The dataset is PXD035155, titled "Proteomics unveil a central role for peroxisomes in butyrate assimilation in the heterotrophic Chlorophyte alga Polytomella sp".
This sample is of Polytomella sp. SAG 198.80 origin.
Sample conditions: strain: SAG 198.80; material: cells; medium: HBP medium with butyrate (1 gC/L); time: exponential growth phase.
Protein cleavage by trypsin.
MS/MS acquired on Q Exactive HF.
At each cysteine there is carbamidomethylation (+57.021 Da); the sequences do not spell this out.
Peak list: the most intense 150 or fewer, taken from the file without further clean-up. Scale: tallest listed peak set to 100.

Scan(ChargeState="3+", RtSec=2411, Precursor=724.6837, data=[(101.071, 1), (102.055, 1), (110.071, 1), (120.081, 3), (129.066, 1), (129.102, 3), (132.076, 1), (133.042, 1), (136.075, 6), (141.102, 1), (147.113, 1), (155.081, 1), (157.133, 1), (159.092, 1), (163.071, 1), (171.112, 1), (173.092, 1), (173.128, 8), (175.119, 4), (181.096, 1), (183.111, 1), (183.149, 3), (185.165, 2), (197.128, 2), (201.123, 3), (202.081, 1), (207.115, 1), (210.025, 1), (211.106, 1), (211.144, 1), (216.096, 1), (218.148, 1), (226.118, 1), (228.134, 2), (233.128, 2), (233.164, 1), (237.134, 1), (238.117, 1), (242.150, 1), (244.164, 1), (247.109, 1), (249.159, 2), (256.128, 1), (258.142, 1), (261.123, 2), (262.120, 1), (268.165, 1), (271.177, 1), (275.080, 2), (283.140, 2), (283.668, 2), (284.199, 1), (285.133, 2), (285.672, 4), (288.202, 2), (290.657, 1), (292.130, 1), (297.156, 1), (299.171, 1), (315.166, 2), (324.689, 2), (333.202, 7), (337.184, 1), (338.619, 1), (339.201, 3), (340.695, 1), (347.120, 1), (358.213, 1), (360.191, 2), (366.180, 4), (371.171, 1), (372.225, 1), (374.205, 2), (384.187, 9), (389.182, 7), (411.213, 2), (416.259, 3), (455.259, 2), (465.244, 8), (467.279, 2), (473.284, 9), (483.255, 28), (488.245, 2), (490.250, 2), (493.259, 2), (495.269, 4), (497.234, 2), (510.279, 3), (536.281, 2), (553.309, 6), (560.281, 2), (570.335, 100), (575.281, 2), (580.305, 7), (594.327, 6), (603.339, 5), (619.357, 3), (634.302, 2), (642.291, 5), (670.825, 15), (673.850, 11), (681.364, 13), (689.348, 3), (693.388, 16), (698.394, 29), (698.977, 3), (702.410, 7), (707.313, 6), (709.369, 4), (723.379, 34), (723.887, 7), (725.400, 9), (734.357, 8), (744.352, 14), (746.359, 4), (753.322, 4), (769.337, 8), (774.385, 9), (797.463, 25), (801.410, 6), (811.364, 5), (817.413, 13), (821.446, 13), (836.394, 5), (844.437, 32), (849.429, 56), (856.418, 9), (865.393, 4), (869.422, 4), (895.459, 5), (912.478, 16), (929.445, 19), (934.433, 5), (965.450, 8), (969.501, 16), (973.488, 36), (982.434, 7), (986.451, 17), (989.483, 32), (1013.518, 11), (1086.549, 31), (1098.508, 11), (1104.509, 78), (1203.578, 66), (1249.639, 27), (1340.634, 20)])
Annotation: 102.055 imm E, 110.071 imm H, 120.081 imm F, 133.042 imm C(cam), 173.128 a2, 175.119 y1, 183.111 b2-H2O, 201.123 b2, 271.177 y2-NH3, 288.202 y2, 297.156 b3-H2O, 315.166 b3, 358.213 int PIF, 371.171 int CPI, 495.269 int PIFH, 603.339 y5, 670.825 y12 2+, 702.410 y6, 744.352 y13 2+, 849.429 y15 2+, 929.445 y16 2+, 986.451 y17 2+, 989.483 y9, 1104.509 y10, 1203.578 y11, 1340.634 y12
Peptide candidates:
* SLNCPIFHVN[Deamidated]GDDVESVIR	99%
Molecular formula: C93H146N26O32S
Precursor mass error: -1.1 ppm
Explained intensity: 32%
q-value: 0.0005
Protein: 2-oxoglutarate dehydrogenase, mitochondrial (PPAR00522_LOCUS21743, A0A7S0YTI5)
Precursor neutral mass: 2171.029 Da
Order not shown by the fragments: S1-L2, P5-I6, G11-D13, E15-V17